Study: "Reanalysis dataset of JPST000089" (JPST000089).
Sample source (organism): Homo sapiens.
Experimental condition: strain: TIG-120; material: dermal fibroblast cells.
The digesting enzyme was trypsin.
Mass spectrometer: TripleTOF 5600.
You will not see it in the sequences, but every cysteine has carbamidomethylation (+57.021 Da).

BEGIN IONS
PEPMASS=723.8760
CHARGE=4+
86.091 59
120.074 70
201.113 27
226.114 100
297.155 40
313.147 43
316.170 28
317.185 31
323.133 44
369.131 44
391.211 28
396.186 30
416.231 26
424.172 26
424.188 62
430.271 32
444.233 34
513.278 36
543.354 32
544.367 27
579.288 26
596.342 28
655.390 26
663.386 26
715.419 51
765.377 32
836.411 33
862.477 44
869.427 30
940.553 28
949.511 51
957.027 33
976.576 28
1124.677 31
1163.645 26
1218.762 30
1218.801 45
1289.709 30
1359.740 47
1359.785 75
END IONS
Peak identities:
y4 430.27
y5 +L 543.35
y7 +GD 715.42
y8 +F 862.48
y9 +S 949.51
y13 1359.74
b4 424.19
a4 396.19
internal PQA 297.16
internal PVGH 391.21
Possible peptides: {"[-17.0265]-QSPQLPQAFYPVGHPVDVSFGDLLAAR": "90%"}
Modifications: cyclisation to pyroglutamate on the N-terminus
Elemental formula: C134H198N34O38
Monoisotopic mass: 2891.4606 Da
Mass error: +4.9 ppm
Share of listed intensity explained: 27%
Backbone bonds with an ion: 7 of 26
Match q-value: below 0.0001
Precursor neutral mass: 2891.475 Da